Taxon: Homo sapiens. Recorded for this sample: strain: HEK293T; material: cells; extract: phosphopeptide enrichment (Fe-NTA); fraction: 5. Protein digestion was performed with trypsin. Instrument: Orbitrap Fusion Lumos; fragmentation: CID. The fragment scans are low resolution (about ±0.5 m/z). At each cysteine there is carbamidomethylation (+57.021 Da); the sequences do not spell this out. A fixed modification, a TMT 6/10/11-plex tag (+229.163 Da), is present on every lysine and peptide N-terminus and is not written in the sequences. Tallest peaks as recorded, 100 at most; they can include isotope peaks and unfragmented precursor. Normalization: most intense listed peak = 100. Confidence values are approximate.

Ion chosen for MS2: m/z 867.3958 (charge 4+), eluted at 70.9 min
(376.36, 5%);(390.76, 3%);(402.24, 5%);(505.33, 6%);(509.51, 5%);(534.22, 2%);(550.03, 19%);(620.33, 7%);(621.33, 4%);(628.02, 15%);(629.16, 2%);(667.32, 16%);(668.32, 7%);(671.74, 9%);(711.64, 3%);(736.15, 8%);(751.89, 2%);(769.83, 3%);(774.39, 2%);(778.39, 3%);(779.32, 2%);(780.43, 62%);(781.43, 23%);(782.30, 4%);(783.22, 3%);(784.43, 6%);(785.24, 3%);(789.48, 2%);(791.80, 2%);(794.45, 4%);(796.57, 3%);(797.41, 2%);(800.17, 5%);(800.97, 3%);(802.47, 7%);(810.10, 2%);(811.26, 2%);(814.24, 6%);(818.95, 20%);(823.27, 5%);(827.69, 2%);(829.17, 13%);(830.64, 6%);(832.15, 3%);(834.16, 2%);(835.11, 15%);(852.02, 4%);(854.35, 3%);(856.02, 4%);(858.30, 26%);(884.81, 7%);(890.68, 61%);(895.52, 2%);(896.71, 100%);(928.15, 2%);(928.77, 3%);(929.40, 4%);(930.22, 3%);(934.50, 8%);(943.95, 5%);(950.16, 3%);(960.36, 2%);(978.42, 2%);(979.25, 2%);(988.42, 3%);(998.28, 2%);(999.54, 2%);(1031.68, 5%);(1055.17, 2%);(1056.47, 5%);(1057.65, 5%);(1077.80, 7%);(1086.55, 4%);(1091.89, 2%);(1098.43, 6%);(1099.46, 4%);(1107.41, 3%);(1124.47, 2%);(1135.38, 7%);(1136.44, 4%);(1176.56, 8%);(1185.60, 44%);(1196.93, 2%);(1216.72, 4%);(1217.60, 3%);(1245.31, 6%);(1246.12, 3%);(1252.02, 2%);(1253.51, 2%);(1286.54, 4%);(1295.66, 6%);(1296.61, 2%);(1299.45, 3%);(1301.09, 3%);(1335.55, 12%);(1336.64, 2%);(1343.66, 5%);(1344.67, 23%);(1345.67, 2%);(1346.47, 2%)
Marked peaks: {"376.36": "y1", "505.33": "y2", "620.33": "y3", "550.03": "y7^2+", "628.02": "y8^2+", "671.74": "y9^2+", "736.15": "y10^2+", "929.40": "y13^2+", "896.71": "y20^3+", "402.24": "b2", "667.32": "b5", "780.43": "b6", "978.42": "b8", "858.30": "y19-18^3+ or y19-17^3+", "890.68": "y20-18^3+ or y20-17^3+", "621.33": "y3 iso1", "668.32": "b5 iso1", "781.43": "b6 iso1"}
Best hit: TAPPALPTGYDS[Phospho]EEEEESRPMSYDEK
How sure: medium, 65%
Could also be: TAPPALPTGY[Phospho]DSEEEEESRPMSYDEK, very low, 15%; TAPPALPT[Phospho]GYDSEEEEESRPMSYDEK, very low, 15%
Source protein: Bromodomain-containing protein 2 (BRD2, P25440); Organism: Homo sapiens